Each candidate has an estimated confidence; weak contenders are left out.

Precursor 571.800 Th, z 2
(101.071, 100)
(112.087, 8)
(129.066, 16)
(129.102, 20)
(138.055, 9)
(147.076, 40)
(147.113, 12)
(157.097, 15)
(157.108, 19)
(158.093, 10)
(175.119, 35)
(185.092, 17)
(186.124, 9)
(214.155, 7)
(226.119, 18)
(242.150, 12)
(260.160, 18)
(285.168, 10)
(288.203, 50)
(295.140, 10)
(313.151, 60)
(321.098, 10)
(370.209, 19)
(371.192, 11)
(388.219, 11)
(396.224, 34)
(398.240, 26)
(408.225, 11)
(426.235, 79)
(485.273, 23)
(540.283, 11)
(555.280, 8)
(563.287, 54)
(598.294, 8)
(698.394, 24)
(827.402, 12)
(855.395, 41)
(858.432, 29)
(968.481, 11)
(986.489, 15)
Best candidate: RQPSEQELR (almost certain, 99%)
Mods: none; Chemical formula: C46H79N17O17; Theoretical neutral mass: 1141.5840 Da; Intensity explained: 52%; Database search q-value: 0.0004; Neutral mass: 1141.585 Da
Peak annotations:
mz,ion
101.071,Q immonium
313.151,internal QPS
563.287,p-NH3++
288.203,y2
855.395,b7
175.119,y1
858.432,y7
157.108,y1-H2O
986.489,y8
827.402,a7
968.481,b8
371.192,internal QEL
285.168,b2
295.140,internal QPS-H2O
158.093,y1-NH3
598.294,b5
112.087,R-NH3 immonium

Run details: Proteins were digested with trypsin. Fragment spectra were generated by HCD and measured on Orbitrap Exploris 480.